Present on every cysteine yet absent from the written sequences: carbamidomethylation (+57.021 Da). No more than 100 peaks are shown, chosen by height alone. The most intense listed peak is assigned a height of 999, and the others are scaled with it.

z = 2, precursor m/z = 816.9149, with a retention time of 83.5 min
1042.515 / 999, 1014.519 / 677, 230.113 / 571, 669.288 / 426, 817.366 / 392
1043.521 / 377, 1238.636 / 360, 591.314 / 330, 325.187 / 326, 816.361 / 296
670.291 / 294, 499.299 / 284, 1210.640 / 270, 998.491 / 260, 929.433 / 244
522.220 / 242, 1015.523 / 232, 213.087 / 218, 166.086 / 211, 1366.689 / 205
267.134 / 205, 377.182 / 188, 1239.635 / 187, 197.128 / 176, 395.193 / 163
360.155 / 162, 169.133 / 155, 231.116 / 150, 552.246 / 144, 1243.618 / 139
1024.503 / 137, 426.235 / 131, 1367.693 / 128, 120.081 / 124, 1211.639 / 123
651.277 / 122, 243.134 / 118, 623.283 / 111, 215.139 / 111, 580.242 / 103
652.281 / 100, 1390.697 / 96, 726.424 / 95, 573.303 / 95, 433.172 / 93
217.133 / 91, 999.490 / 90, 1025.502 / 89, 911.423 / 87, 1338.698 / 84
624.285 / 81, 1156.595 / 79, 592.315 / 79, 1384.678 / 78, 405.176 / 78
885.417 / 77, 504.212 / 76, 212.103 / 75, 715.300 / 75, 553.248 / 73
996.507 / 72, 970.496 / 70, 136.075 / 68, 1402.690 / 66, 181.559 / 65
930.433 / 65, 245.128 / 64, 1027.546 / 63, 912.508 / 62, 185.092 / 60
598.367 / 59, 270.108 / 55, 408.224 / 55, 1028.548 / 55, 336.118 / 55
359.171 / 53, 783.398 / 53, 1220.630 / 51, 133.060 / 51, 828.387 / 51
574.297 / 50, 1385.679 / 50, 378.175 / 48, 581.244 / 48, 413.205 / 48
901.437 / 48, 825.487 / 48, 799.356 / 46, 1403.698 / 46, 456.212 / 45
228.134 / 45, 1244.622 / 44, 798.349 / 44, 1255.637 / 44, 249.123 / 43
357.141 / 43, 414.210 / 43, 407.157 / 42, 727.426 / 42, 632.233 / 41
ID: EGEENRITIPVQTF (99%)
Elemental formula: C71H113N19O25
Theoretical neutral mass: 1631.8155 Da
Intensity explained: 46%
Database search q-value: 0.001
Protein match: Glial fibrillary acidic protein (GFAP, P14136)
Taxon: Homo sapiens
Observed mass: 1631.815 Da
Order taken from the database: E1-R6, P10-V11
Peaks accounted for: imm F 120.08, y(1) 166.09, y(2)-H2O 249.12, y(2) 267.13, internal PVQ 325.19, y(3)-H2O 377.18, y(3) 395.19, internal PVQT 426.24, b(8)-H2O++ 456.21, y(5)-H2O 573.30, y(5) 591.31, y(5) iso1 592.32, b(6) 715.30, b(7) 828.39, a(8) 901.44, b(8)-H2O 911.42, b(8) 929.43, b(8) iso1 930.43, a(9) 1014.52, a(9) iso1 1015.52, b(9)-H2O 1024.50, b(9)-H2O iso1 1025.50, b(9) 1042.52, b(9) iso1 1043.52, a(11) 1210.64, a(11) iso1 1211.64, b(11)-H2O 1220.63, b(11) 1238.64, b(11) iso1 1239.64, a(12) 1338.70, b(12) 1366.69, b(12) iso1 1367.69

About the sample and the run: Taxon: Homo sapiens. Digest: chymotrypsin. Instrument: Orbitrap Eclipse, HCD.